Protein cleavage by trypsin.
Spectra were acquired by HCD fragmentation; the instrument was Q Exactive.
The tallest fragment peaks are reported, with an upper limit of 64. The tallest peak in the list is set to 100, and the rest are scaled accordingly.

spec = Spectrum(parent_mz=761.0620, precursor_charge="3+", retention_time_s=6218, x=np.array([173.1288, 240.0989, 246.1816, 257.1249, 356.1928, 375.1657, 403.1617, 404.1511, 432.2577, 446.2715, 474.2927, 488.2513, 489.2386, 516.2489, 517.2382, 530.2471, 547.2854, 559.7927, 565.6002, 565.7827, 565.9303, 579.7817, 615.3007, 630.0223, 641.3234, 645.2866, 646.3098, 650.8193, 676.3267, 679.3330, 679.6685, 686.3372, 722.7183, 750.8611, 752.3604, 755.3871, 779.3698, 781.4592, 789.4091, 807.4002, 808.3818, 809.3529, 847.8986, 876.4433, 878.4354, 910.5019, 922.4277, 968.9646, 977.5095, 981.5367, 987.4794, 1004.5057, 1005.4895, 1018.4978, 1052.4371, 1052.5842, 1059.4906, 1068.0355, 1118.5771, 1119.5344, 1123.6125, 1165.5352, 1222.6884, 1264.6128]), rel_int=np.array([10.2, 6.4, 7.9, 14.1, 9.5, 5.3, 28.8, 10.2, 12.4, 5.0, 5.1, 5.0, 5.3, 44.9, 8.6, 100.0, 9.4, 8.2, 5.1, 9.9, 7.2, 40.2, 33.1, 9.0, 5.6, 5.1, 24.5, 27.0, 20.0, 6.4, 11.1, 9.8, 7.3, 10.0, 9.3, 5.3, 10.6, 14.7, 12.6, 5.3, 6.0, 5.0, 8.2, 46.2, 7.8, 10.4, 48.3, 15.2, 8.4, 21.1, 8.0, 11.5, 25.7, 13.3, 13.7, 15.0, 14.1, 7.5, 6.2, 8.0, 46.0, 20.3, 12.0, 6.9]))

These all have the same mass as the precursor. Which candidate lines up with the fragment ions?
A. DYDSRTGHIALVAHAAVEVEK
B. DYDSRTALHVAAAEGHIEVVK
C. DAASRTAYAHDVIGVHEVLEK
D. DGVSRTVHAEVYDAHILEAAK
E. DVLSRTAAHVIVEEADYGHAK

B
Matched b and y ions per candidate: 3 for A, 22 for B, 3 for C, 3 for D and 2 for E.

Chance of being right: 99%
Fragment annotation:
m/z 246.1816: y2
m/z 173.1288: y3^2+
m/z 474.2927: y4
m/z 781.4592: y7
m/z 910.5019: y8
m/z 981.5367: y9
m/z 1052.5842: y10
m/z 1123.6125: y11
m/z 1222.6884: y12
m/z 630.0223: y18^3+
m/z 722.7183: y20^3+
m/z 922.4277: b8
m/z 1059.4906: b9
m/z 530.2471: b9^2+
m/z 579.7817: b10^2+
m/z 615.3007: b11^2+
m/z 650.8193: b12^2+
m/z 686.3372: b13^2+
m/z 750.8611: b14^2+
m/z 779.3698: b15^2+
m/z 847.8986: b16^2+
m/z 968.9646: b18^2+
m/z 1018.4978: b19^2+
m/z 1068.0355: b20^2+
m/z 755.3871: p-17^3+